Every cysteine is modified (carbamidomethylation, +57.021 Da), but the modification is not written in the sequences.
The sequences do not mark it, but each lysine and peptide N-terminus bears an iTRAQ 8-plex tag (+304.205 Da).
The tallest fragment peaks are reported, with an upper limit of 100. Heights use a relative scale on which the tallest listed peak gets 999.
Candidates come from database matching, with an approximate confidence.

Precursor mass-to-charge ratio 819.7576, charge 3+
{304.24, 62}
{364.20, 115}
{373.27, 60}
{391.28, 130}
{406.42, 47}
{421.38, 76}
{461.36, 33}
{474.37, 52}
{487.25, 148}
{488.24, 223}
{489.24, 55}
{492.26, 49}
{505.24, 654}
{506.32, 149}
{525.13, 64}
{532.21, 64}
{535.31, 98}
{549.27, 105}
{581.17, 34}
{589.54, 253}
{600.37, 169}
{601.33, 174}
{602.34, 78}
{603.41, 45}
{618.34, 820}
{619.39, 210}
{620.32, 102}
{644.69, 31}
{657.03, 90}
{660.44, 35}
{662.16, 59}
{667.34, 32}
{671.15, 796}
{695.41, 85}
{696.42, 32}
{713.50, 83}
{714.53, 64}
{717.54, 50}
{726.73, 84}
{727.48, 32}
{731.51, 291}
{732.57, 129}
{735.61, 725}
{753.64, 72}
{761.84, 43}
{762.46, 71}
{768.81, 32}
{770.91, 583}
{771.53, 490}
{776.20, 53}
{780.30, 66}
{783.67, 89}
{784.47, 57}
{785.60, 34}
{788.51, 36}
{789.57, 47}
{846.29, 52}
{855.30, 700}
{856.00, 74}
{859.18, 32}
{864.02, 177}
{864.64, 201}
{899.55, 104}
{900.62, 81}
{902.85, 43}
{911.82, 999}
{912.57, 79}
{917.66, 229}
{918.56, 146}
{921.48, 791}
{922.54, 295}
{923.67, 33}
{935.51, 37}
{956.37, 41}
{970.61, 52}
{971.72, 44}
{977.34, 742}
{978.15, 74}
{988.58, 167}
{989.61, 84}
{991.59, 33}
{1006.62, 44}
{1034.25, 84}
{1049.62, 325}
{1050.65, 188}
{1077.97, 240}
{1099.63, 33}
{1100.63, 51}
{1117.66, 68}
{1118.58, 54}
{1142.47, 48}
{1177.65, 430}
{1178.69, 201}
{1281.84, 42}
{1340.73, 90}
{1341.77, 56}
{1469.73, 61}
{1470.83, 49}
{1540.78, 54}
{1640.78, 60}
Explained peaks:
y2+ +ER 304.24
y3+ +S 391.28
y4+ +N 505.24
y5+ +L 618.34
y6+ +L 731.51
y8+ +VS 917.66
y9+ +A 988.58
y10+ +E 1117.66
b1+ +T 406.42
b2+ +E 535.31
b3+ +C 695.41
b5+ +LI 921.48
b6+ +Q 1049.62
b7+ +Q 1177.65
b7++ 589.54
b8+ +Y 1340.73
b8++ 671.15
b9+ +E 1469.73
b9++ 735.61
b10+ +A 1540.78
b10++ 770.91
b12++ +VS 864.02
b14++ +LL 977.34
b15++ +N 1034.25
b16++ +S 1077.97
y3-H2O+ 373.27
y4-H2O+ 487.25
y4-NH3+ 488.24
y5-H2O+ 600.37
y5-NH3+ 601.33
y6-H2O+ 713.50
y8-H2O+ 899.55
y10-H2O+ 1099.63
y10-NH3+ 1100.63
b12-H2O++ 855.30
b13-H2O++ 911.82
a3+ 667.34
y4-NH3+ iso1 489.24
y4+ iso1 506.32
y5-NH3+ iso1 602.34
y5+ iso1 619.39
b3+ iso1 696.42
y6+ iso1 732.57
y8+ iso1 918.56
b5+ iso1 922.54
y9+ iso1 989.61
b6+ iso1 1050.65
y10+ iso1 1118.58
b7+ iso1 1178.69
b8+ iso1 1341.77
b9+ iso1 1470.83
Interpretation: TECLIQQYEAVSLLNSER
Confidence: near certain, 99%
Formula: C98[13C]7H173N28[15N]O36S
Calculated monoisotopic mass: 2456.2524 Da
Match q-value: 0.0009
Protein match: Microtubule-actin cross-linking factor 1 (Macf1, D3ZHV2)
Location: 3796-3813
Neutral mass: 2456.251 Da
Residues whose order the peaks leave open: V11-S12, E17-R18

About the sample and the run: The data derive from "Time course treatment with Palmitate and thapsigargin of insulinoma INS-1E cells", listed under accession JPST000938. organism=Rattus rattus. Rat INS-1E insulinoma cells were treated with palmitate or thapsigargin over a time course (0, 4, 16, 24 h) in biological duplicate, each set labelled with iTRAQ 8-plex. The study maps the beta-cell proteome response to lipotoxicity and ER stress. Recorded for this sample: material: INS-1E insulinoma cells; strain: INS-1E. Proteins were subjected to digestion with trypsin. The peptide ions were fragmented by CID; the mass spectrometer was LTQ Orbitrap Velos. Fragment tolerance: 0.5 m/z.